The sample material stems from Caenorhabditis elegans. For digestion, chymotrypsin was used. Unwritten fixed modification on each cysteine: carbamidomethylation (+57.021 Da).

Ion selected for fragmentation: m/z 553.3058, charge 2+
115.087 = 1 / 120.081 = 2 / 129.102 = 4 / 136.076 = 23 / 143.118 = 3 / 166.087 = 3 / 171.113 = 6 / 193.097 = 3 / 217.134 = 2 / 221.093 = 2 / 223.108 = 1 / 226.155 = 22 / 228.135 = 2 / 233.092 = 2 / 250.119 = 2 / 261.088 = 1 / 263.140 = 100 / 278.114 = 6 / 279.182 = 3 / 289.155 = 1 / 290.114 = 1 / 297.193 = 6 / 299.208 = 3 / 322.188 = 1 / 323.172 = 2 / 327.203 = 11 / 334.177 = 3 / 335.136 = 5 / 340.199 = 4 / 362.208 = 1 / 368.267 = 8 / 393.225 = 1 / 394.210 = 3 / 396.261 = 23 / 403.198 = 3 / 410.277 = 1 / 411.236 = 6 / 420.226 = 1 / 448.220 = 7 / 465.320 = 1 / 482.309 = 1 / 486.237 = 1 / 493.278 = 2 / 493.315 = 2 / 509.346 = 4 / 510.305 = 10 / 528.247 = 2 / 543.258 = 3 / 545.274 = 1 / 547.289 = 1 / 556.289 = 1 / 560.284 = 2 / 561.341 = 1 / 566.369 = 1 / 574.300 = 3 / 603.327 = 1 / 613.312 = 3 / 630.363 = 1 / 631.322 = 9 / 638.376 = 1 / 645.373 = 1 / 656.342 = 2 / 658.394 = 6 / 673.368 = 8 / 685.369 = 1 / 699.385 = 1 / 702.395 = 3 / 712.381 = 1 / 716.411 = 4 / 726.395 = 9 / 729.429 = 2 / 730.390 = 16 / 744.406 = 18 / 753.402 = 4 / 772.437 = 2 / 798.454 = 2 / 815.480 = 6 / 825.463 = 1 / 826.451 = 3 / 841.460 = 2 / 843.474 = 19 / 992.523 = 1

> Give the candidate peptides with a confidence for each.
{"IGYNPKAVPF": 0.99}

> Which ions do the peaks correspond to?
120.081 -> F immonium, 136.076 -> Y immonium, 143.118 -> a2, 166.087 -> y1, 171.113 -> b2, 193.097 -> int(GY-CO), 221.093 -> int(GY), 226.155 -> int(PK), 250.119 -> int(YN-CO), 263.140 -> y2, 278.114 -> int(YN), 297.193 -> int(PKA), 299.208 -> int(KAV), 334.177 -> b3, 335.136 -> int(GYN), 340.199 -> int(NPK), 362.208 -> y3, 396.261 -> int(PKAV), 411.236 -> int(NPKA), 420.226 -> a4, 448.220 -> b4, 493.315 -> int(PKAVP), 528.247 -> b5-NH3, 545.274 -> b5, 561.341 -> y5, 645.373 -> a6, 656.342 -> b6-NH3, 658.394 -> y6, 673.368 -> b6, 716.411 -> a7, 726.395 -> b7-H2O, 744.406 -> b7, 772.437 -> y7, 815.480 -> a8, 825.463 -> b8-H2O, 826.451 -> b8-NH3, 843.474 -> b8, 992.523 -> y9

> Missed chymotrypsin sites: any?
missed=1; after Y3.

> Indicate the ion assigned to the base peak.
Assignment for m/z 263.140: y2, i.e. the last 2 residues (PF), charge 1+.

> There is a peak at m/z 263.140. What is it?
The m/z 263.140 peak is y2, meaning the last 2 residues (PF), charge 1+.